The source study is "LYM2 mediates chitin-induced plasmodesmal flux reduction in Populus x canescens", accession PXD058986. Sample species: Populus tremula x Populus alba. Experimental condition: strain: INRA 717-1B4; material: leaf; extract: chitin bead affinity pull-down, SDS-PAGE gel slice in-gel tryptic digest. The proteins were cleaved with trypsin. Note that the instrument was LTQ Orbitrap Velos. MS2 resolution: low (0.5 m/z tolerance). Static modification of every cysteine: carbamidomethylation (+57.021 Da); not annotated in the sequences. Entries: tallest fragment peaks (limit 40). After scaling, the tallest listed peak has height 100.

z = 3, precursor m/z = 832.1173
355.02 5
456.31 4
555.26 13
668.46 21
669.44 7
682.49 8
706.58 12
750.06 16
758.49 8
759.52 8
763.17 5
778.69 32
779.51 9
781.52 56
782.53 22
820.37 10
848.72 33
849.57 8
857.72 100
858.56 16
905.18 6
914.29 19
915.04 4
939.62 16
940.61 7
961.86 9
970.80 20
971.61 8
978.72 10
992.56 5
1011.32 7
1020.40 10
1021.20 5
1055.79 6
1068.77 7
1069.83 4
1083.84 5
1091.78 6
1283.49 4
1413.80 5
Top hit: DVVAAVILGTGSNAAYVEHAQAIPK - 0.90
PTMs: none
Chemical formula: C111H180N30O35
Calculated mass: 2493.3227 Da
Share of listed intensity explained: 77%
Bond coverage: 9 of 24
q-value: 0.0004
Neutral mass: 2493.330 Da
Interpreted peaks: y17 2+ at 857.72, b8 at 781.52, y17-H2O 2+ at 848.72, y15 2+ at 778.69, b8 M+1 at 782.53, b7 at 668.46, y19 2+ at 970.80, y18 2+ at 914.29, y14 2+ at 750.06, b10 at 939.62, b6 at 555.26, y13 2+ at 706.58, b11-H2O at 978.72, y20 2+ at 1020.40, b10 M+1 at 940.61, b7 M+1 at 669.44, y20-H2O 2+ at 1011.32, y21 2+ at 1055.79, y18-H2O 2+ at 905.18, b12 at 1083.84, y9 at 992.56, b5 at 456.31